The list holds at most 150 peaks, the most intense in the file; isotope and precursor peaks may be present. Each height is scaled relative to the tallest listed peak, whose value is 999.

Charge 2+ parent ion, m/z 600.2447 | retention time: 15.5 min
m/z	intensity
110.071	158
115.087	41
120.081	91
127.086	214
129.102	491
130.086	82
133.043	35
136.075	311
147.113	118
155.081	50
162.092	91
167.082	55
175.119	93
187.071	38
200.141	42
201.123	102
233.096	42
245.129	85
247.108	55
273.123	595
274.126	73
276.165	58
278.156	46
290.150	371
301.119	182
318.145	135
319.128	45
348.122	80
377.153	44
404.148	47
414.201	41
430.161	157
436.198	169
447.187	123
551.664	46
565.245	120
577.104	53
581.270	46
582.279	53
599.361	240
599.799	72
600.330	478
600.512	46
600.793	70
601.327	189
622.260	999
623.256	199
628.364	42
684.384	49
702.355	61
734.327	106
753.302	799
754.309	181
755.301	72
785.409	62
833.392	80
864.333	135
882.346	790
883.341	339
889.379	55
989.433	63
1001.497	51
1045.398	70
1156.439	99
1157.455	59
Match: (+26)-QYEMGEC(cam)TR
ID confidence: 85%
Explained intensity: 54%
Cleavages seen: 8 of 8
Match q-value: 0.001
Measured neutral mass: 1198.475 Da
Interpreted peaks: a1 = 127.086; immonium C(cam) = 133.043; immonium Y = 136.075; b1 = 155.081; y1 = 175.119; int(GE) = 187.071; y2 = 276.165; a2 = 290.150; b2-NH3 = 301.119; b2 = 318.145; y6^2 = 377.153; b3-NH3 = 430.161; y3 = 436.198; b3 = 447.187; y4 = 565.245; y5 = 622.260; y6 = 753.302; y6 13C = 754.309; y7-H2O = 864.333; y7 = 882.346; y7 13C = 883.341; y8 = 1045.398

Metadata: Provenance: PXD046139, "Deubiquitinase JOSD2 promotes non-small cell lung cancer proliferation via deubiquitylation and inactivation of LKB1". This sample is of Homo sapiens origin. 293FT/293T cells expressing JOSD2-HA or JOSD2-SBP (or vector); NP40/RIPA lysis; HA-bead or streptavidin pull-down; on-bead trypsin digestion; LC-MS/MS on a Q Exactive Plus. Enzyme: trypsin. Which instrument and fragmentation? Q Exactive Plus and HCD.